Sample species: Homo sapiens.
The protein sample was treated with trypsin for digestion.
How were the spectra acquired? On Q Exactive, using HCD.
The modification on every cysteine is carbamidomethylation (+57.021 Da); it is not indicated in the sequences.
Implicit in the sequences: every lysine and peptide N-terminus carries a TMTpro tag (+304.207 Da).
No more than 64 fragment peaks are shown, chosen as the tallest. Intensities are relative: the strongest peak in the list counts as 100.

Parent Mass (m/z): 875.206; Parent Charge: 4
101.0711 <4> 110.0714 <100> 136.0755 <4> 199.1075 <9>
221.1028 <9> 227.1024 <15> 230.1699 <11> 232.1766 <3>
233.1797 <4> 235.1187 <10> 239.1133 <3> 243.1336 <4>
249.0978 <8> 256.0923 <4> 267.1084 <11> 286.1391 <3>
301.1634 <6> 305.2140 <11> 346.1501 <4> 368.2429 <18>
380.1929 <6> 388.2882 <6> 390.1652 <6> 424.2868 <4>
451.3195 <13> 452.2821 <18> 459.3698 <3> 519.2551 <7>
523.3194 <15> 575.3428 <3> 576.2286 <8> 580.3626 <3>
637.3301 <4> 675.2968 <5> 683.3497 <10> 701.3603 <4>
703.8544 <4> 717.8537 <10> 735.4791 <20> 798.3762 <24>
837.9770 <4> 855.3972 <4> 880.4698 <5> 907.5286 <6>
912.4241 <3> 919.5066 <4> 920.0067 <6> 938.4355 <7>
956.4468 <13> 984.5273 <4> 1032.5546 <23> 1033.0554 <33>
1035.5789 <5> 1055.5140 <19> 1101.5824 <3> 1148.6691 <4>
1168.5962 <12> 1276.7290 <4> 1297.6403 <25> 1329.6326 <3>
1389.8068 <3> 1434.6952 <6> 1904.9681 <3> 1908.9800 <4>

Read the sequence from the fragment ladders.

The precursor at m/z 875.206, charge 4+, has a neutral mass of 3496.795 Da.

From a start of water plus a proton (19.018), the y ions read from the C-terminal end:
y1 451.3195: +432.3017 = K(+304.21)
y3 735.4791: +284.1596 = a gap that fits Q + R (order open)
y5 907.5286: +172.0495 = a gap that fits D + G (order open)
y6 1035.5789: +128.0503 = Q
y7 1148.6691: +113.0902 = L/I
y8 1276.7290: +128.0599 = Q
y9 1389.8068: +113.0778 = L/I
Subtracting the last y ion from MH+: 2108.00 = residues not identified by this step

b ladder as read from the N-terminus, with a proton (1.007) as the base:
b1 452.2821: +451.2748 = F with the terminal +304.21
b2 523.3194: +71.0373 = A
b3 683.3497: +160.0303 = C(+57.02)
b4 798.3762: +115.0265 = perhaps D
b5 855.3972: +57.0210 = G
b6 956.4468: +101.0496 = T
b7 1055.5140: +99.0672 = V
b8 1168.5962: +113.0822 = L/I
b9 1297.6403: +129.0441 = E
b10 1434.6952: +137.0549 = H

Across the two ladders, b 1434.6952 to the complement of y 1389.8068: 674.31 = residues not identified by this step

These steps get as far as FAC{115.0265}GTVLEH{674.31}LQLQ{172.0495}{284.1596}K, leaving the gaps open. Any L could be I.

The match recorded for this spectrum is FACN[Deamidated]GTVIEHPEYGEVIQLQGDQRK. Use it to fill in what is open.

115.0265 Da is N[Deamidated], whose residues add up to 115.027.
674.31 Da is PEYGEV, whose residues add up to 674.291.
172.0495 Da is GD, whose residues add up to 172.048.
284.1596 Da is QR, whose residues add up to 284.160.
Whole peptide: calculated 3496.791 Da, measured 3496.795.

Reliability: 99%
Peak identities: 101.0711 (imm Q), 110.0714 (imm H), 136.0755 (imm Y), 199.1075 (PE-CO internal), 227.1024 (PE internal), 235.1187 (HP internal), 239.1133 (EH-CO internal), 243.1336 (IE internal), 249.0978 (EH-H2O internal), 267.1084 (EH internal), 286.1391 (GEV internal), 305.2140 (whole tag), 368.2429 (y3++), 380.1929 (IEH internal), 390.1652 (PEY internal), 424.2868 (a1), 451.3195 (y1), 452.2821 (b1), 523.3194 (b2), 576.2286 (PEYGE internal), 675.2968 (PEYGEV internal), 683.3497 (b3), 717.8537 (b10++), 735.4791 (y3), 798.3762 (b4), 837.9770 (y12++), 855.3972 (b5), 907.5286 (y5), 912.4241 (b13++), 919.5066 (y13++), 920.0067 (y13++ isotope), 938.4355 (b6-H2O), 956.4468 (b6), 1032.5546 (y15++), 1033.0554 (y15++ isotope), 1035.5789 (y6), 1055.5140 (b7), 1148.6691 (y7), 1168.5962 (b8), 1276.7290 (y8), 1297.6403 (b9), 1389.8068 (y9), 1434.6952 (b10)